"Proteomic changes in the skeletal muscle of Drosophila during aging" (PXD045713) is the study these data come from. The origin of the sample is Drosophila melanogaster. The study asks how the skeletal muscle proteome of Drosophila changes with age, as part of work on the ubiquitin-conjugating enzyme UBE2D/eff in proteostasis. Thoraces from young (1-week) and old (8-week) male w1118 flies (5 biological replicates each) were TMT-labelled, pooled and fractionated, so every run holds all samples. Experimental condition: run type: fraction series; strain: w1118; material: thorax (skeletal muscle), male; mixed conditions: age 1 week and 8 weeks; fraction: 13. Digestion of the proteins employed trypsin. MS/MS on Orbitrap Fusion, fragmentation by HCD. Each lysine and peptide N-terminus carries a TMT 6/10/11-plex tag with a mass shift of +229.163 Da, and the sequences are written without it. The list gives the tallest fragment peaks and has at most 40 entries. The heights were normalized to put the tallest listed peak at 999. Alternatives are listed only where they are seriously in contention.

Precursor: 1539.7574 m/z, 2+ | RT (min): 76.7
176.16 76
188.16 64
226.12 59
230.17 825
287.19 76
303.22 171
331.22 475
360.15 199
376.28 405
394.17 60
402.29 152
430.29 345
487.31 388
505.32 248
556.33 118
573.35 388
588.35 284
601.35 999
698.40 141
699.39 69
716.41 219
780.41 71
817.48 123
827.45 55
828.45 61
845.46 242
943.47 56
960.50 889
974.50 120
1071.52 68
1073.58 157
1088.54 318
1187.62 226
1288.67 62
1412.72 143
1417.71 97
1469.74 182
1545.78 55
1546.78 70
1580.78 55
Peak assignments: 376.28 y1, 505.32 y2, 780.41 y4, 331.22 b1, 430.29 b2, 487.31 b3, 601.35 b4, 698.40 b5, 960.50 b7, 1073.58 b8, 1187.62 b9, 1288.67 b10, 1417.71 b11, 1545.78 b12, 588.35 y3-CH4SO, 716.41 y4-CH4SO, 845.46 y5-CH4SO, 974.50 y6-CH4SO, 1088.54 y7-CH4SO, 1412.72 y10-CH4SO, 1469.74 y11-CH4SO, 828.45 b6-NH3, 943.47 b7-NH3, 303.22 a1, 402.29 a2, 573.35 a4, 226.12 PQ internal, 360.15 PFD internal, 230.17 whole tag, 1546.78 b12 M+1
Proposed peptide: TVGNPFDLNTEQGPQVNEEQM(+15.99)EK
Match confidence: firm, 99%
Could also be: -
Modified residues: oxidation on M21 | Monoisotopic mass: 3077.5017 Da | Bond coverage: 14 of 22 | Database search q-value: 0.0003